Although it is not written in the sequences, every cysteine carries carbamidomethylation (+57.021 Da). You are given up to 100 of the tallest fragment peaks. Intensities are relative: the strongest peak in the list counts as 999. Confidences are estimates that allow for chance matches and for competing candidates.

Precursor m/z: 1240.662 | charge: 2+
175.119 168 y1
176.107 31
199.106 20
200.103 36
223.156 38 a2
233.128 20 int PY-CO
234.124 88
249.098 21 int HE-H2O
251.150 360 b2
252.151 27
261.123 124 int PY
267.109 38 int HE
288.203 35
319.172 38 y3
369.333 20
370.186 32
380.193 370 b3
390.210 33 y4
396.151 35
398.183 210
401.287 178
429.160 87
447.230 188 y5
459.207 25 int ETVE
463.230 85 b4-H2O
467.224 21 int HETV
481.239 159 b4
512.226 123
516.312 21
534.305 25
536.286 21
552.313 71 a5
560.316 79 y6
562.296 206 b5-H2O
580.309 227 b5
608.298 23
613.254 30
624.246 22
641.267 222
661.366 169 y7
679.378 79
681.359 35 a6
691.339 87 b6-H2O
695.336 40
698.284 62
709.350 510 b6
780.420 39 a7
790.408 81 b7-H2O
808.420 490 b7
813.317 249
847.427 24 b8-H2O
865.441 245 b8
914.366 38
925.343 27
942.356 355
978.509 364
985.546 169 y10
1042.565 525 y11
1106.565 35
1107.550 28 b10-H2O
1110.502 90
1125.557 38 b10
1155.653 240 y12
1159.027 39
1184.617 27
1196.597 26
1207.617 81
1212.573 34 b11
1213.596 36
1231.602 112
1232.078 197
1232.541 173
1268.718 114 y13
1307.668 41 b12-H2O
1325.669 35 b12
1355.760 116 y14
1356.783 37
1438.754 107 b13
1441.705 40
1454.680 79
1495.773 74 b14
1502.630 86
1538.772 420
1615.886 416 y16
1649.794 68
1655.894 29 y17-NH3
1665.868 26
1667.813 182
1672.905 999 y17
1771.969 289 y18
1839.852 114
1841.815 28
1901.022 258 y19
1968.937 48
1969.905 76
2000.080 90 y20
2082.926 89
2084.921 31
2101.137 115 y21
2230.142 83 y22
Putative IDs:
1. LHETVEVGPYSIIGPQVTIGAGSR 99%
Modified residues: none; Theoretical neutral mass: 2479.3071 Da; Matched intensity: 63%; Protein's organism: Myxococcus xanthus

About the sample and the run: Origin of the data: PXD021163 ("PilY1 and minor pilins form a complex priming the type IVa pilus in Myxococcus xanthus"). Sample from Myxococcus xanthus DK 1622. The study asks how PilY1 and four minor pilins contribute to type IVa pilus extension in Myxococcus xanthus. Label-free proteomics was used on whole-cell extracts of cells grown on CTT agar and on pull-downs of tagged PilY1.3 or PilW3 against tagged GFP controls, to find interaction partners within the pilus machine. Sample conditions: strain: DK1622 derivative. Digestion: trypsin. MS instrument: Q Exactive.